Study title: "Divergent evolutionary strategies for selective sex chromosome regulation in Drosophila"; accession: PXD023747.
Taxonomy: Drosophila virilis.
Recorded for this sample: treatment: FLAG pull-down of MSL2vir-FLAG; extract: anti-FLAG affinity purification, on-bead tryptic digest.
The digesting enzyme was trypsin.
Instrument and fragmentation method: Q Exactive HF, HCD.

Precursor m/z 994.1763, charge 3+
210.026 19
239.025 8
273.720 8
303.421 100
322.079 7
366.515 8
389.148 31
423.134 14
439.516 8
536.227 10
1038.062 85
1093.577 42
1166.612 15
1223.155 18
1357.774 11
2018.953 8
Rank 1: IDC[+57.0215]FLEQPTSVFGETLKQQVEDRLK
Certainty: 60%
Lower-ranked matches: none found
Precursor neutral mass: 2979.507 Da
Fragment ions: 389.148 -> b_3; 423.134 -> internal-DC[+57.0215]F; 1038.062 -> y_18^2+; 1093.577 -> y_19-17^2+; 1166.612 -> y_20^2+; 1223.155 -> y_21^2+; 1357.774 -> y_11